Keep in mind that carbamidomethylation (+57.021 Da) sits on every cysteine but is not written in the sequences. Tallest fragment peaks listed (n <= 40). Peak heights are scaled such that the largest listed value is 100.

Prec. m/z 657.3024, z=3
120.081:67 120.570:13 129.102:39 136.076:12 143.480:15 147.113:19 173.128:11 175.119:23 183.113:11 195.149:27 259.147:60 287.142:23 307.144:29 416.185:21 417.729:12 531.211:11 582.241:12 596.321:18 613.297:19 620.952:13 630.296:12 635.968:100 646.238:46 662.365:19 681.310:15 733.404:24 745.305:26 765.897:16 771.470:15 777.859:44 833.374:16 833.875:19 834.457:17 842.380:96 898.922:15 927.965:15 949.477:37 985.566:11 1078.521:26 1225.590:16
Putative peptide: (+26.02)-M(+15.99)LEDDVFEDTANKICK
Chance of being right: 0.90
Also possible: none in contention
PTMs: an acetaldehyde adduct on the N-terminus and oxidation on M1
Monoisotopic mass: 1968.8809 Da
Precursor error: +2.3 ppm
Share of listed intensity explained: 80%
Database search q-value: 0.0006
Fragment annotation: 120.081 is immonium F, 129.102 is y1-H2O, 147.113 is y1, 259.147 is a2, 287.142 is b2, 307.144 is y2, 416.185 is b3, 417.729 is y7++, 531.211 is b4, 582.241 is b5-CH4SO, 613.297 is y10++, 635.968 is precursor-CH4SO+++, 646.238 is b5, 662.365 is y5, 681.310 is b6-CH4SO, 733.404 is y6, 745.305 is b6, 777.859 is y13++, 833.374 is y14-H2O++, 833.875 is y14-H2O++ isotope, 834.457 is y7, 842.380 is y14++, 898.922 is y15++, 949.477 is y8, 1078.521 is y9, 1225.590 is y10

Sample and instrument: Source species: Caenorhabditis elegans. Experimental condition: treatment: BS3 cross-linking; dose: 0.5 mM BS3; extract: in-gel trypsin digest of cross-linked bands. Proteolysis was carried out with trypsin. Acquisition instrument: Orbitrap Ascend.